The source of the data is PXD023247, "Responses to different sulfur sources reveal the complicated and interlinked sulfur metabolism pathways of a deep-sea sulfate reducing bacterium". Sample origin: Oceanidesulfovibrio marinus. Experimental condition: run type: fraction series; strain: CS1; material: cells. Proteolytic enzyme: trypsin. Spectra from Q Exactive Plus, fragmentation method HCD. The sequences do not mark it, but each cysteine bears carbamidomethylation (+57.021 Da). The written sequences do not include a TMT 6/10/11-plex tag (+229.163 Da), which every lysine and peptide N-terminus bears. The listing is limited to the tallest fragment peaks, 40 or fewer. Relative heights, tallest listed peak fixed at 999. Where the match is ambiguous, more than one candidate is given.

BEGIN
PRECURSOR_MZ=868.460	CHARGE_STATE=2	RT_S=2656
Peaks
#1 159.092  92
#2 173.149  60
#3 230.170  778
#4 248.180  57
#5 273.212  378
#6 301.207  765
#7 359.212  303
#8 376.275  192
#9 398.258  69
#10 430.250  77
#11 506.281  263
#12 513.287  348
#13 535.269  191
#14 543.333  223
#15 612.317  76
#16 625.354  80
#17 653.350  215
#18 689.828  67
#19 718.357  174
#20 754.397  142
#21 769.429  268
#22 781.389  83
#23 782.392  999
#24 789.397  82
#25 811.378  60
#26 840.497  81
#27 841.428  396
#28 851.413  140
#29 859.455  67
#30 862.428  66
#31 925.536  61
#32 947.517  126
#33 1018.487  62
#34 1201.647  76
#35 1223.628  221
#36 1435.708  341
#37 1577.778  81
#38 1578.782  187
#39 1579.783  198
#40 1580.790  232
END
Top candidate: APDFEAPAYFK and a sodium ion in place of a proton (+21.982 Da), position not fixed by the fragments
Estimated probability: 0.90
Protein: Alkyl hydroperoxide reductase C (DQK91_16965, A0A6P1ZCI2); Position in protein: 46-56
What each peak is:
  376.275 y(1)
  925.536 y(6)
  1223.628 y(8)
  612.317 y(8)++
  1435.708 y(10)
  718.357 y(10)++
  301.207 b(1)
  398.258 b(2)
  513.287 b(3)
  811.378 b(5)
  273.212 a(1)
  859.455 prec-H2O++
  230.170 whole tag